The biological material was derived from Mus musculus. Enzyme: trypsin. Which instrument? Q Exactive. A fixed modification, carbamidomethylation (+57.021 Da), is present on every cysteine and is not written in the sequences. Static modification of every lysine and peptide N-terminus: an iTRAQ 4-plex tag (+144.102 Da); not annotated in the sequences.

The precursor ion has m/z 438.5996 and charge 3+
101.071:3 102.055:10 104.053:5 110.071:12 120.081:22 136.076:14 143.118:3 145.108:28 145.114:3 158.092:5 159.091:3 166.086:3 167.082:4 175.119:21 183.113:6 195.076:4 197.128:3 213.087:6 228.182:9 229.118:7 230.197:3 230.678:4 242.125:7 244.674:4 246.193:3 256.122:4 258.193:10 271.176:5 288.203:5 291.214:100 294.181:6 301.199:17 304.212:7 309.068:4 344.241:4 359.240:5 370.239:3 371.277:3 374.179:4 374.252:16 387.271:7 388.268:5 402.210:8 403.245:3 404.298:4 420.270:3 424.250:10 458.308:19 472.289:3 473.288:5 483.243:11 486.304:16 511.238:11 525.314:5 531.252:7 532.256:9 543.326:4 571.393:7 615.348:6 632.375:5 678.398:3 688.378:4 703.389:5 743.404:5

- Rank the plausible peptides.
  LLDEQLAVLR - 99%

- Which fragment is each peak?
  175.119 y(1) | 288.203 y(2) | 387.271 y(3) | 458.308 y(4) | 571.393 y(5) | 258.193 b(1) | 371.277 b(2) | 486.304 b(3) | 615.348 b(4) | 743.404 b(5) | 158.092 y(1)-NH3 | 271.176 y(2)-NH3 | 230.197 a(1) | 101.071 imm. Q | 102.055 imm. E | 145.108 intact tag

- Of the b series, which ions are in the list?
  b1, b2, b3, b4 and b5.

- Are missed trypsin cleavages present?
  No site was missed.